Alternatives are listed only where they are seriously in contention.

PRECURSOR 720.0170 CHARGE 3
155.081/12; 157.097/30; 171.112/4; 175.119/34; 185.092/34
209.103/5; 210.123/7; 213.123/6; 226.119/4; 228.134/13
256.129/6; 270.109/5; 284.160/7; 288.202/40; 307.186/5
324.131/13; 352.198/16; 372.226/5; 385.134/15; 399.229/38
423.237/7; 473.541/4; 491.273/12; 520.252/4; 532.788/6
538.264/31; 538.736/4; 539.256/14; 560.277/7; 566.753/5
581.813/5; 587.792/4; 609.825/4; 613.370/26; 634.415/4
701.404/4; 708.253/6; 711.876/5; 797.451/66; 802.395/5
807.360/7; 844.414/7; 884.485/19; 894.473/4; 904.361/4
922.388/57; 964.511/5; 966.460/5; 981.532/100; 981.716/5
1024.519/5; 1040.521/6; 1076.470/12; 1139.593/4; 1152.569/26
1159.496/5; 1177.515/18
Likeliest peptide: TLHADPGDDPGTPSPSPEVIR (0.99)
Molecular formula: C92H144N26O34
Theoretical neutral mass: 2157.0338 Da
Error: -2.2 ppm
Intensity explained: 80%
Backbone bonds with an ion: 13 of 20
Source protein: GEM-interacting protein (GMIP, Q9P107)
Taxon: Homo sapiens
Neutral mass: 2157.029 Da
Identified fragments:
155.081	int(PG)
157.097	int(PS-CO)
175.119	y1
185.092	int(PS)
209.103	int(HA)
256.129	int(PGT)
270.109	int(DPG)
288.202	y2
307.186	y5++
324.131	int(HAD)
352.198	b3
385.134	int(DPGD)
399.229	y7++
423.237	b4
491.273	y9++
520.252	b5-H2O
532.788	y10-H2O++
538.264	b5
538.736	b11++
609.825	y12-H2O++
613.370	y5
797.451	y7
802.395	y16-NH3++
807.360	b8
884.485	y8
922.388	b9
964.511	y9-NH3
981.532	y9
1076.470	b11
1139.593	y11
1159.496	b12-H2O
1177.515	b12

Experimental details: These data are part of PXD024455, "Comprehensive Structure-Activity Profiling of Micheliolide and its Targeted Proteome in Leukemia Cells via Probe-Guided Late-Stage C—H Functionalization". The biological material was derived from Homo sapiens. Sample details: strain: M9-ENL1; material: cell lysate; extract: neutravidin pull-down with biotinylated micheliolide probe. Peptides were produced with trypsin as the protease. Measured on Q Exactive Plus (HCD).